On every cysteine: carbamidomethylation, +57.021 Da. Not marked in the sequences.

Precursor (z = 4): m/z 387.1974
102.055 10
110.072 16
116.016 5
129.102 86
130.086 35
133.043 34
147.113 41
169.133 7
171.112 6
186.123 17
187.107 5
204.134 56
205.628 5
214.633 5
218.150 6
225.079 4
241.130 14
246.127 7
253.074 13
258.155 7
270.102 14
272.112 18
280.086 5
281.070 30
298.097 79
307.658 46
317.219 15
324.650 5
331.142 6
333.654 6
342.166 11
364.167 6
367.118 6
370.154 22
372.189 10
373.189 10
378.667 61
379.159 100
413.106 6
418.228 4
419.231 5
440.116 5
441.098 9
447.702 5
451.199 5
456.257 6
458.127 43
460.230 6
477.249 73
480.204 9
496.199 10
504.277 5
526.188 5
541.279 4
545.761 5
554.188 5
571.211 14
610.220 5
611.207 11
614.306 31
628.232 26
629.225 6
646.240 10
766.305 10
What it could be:
#1 TRPTPVKGEESCGK: very high
PTMs: only the fixed ones | Chemical formula: C63H108N20O23S | Calculated monoisotopic mass: 1544.7617 Da | Explained intensity: 30% | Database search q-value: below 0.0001 | Protein's organism: Mus musculus | Precursor neutral mass: 1544.760 Da
Matched peaks: [(102.055, "imm(E)"), (129.102, "y1-H2O"), (130.086, "y1-NH3"), (133.043, "imm(C(cam))"), (147.113, "y1"), (186.123, "y2-H2O"), (187.107, "y2-NH3"), (204.134, "y2"), (241.130, "b2-NH3"), (258.155, "b2"), (364.167, "y3"), (447.702, "y8++"), (451.199, "y4"), (456.257, "b4"), (545.761, "y10++"), (766.305, "y7")]

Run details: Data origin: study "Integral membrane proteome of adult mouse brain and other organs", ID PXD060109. Source species: Mus musculus. Experimental condition: genotype: wild type; material: forebrain; extract: integral membrane fraction (carbonate-extracted); time: adult. Proteins were subjected to digestion with trypsin.